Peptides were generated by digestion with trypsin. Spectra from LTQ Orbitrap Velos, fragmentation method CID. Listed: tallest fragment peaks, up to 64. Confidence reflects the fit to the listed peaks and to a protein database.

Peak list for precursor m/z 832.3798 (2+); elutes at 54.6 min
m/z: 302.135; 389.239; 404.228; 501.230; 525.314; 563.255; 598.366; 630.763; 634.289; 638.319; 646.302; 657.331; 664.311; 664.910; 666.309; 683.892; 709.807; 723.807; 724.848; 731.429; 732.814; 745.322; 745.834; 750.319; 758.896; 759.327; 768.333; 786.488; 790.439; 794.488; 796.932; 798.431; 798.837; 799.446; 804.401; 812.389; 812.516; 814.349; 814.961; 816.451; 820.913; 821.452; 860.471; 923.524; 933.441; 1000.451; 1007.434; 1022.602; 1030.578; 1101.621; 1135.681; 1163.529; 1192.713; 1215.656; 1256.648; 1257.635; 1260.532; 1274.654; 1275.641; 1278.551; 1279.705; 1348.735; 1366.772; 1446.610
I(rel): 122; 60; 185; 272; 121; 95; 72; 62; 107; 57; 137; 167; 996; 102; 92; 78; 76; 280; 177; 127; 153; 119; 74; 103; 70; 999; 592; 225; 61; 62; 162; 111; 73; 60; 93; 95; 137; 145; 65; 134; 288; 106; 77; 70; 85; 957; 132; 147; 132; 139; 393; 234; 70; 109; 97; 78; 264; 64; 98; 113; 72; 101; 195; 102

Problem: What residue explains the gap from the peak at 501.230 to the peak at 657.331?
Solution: Taking the difference yields 156.101, in agreement with arginine (R), residue mass 156.101.

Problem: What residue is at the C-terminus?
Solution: That is lysine (K).

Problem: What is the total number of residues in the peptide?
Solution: Residue count: 14.

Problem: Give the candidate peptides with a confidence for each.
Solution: KAGEN[Deamidated]RPMDMEWAK 99%

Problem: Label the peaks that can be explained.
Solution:
404.228 → y3
501.230 → b5
630.763 → b11^2+
646.302 → y5-H2O
657.331 → b6
664.311 → y5
723.807 → b12^2+
732.814 → y12^2+
750.319 → b13-H2O^2+
759.327 → b13^2+
768.333 → y13^2+
1000.451 → b9
1007.434 → y8
1163.529 → y9
1260.532 → b11
1278.551 → y10
1446.610 → b12